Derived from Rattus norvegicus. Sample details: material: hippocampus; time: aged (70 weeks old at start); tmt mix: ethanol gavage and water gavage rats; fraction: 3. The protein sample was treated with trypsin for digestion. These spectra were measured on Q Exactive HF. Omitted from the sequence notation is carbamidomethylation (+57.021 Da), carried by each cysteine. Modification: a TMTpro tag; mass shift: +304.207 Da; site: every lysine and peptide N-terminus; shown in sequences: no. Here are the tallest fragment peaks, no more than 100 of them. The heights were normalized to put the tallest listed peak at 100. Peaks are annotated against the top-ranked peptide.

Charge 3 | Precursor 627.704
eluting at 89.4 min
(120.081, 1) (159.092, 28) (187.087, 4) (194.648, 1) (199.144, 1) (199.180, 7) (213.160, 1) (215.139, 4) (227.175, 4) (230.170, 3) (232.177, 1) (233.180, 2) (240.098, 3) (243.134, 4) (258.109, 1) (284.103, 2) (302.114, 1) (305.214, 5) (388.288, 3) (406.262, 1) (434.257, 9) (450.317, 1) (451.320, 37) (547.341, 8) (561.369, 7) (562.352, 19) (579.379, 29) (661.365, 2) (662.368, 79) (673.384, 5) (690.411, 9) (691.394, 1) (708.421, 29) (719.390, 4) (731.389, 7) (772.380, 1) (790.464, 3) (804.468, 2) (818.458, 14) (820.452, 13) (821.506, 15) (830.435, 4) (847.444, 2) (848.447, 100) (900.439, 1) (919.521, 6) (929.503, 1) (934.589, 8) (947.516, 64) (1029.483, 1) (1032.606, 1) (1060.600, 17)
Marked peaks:
- 451.32: y1
- 579.38: y2
- 708.42: y3
- 821.51: y4
- 934.59: y5
- 434.26: b1
- 547.34: b2
- 662.37: b3
- 848.45: b4
- 947.52: b5
- 1060.60: b6
- 561.37: y2-H2O
- 562.35: y2-NH3
- 690.41: y3-H2O
- 691.39: y3-NH3
- 830.44: b4-H2O
- 929.50: b5-H2O
- 406.26: a1
- 820.45: a4
- 919.52: a5
- 1032.61: a6
- 199.18: int. LL-CO
- 213.16: int. VL
- 215.14: int. LE-CO
- 227.18: int. LL
- 240.10: int. EQ-H2O
- 243.13: int. LE
- 258.11: int. EQ
- 302.11: int. DW
- 159.09: imm. W
- 305.21: cleaved tag
Likeliest peptide: EIDWVLLEQK 0.99
PTMs: only the fixed ones
Elemental formula: C75[13C]14H143N15[15N]4O24
Monoisotopic mass: 1880.0904 Da
Cleavages seen: 9 of 9
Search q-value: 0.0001
Order not shown by the fragments: none